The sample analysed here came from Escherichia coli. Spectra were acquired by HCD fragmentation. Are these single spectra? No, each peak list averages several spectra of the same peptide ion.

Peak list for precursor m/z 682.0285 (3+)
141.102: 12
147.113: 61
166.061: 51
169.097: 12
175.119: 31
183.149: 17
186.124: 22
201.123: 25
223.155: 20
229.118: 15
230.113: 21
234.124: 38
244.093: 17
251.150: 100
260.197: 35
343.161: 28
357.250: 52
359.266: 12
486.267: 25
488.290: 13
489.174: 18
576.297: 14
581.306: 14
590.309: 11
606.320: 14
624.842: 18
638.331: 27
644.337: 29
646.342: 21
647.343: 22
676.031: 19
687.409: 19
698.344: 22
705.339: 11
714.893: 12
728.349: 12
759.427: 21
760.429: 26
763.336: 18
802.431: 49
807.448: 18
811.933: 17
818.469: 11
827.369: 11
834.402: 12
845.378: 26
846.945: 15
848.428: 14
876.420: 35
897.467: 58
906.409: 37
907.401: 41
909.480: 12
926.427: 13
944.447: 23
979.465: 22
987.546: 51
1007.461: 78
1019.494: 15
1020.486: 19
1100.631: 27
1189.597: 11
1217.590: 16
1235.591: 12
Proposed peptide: IHTSYENVLGKN(+0.98)NVDVIK
Chance of being right: 90%
Other contenders: IHTSYENVLGKNN(+0.98)VDVIK (confidence 5%)
Calculated mass: 2043.0637 Da
Intensity explained: 37%
Source protein: Glutathione reductase (gor, P06715)
Position in protein: 95-112
Taxon: Escherichia coli
Order not fixed by the main ion series: S4-N7, G10-K11, N13-D15
Assignments under the best match: 147.113 = y1; 260.197 = y2; 359.266 = y3; 687.409 = y6; 802.431 = y7; 987.546 = y9; 1100.631 = y10; 846.945 = y15(2+); 897.467 = y16(2+); 644.337 = y17(3+); 251.150 = b2; 845.378 = b7; 944.447 = b8; 827.369 = b7-H2O; 834.402 = b15-H2O(2+); 223.155 = a2; 676.031 = precursor-H2O(3+); 343.161 = internal-ENV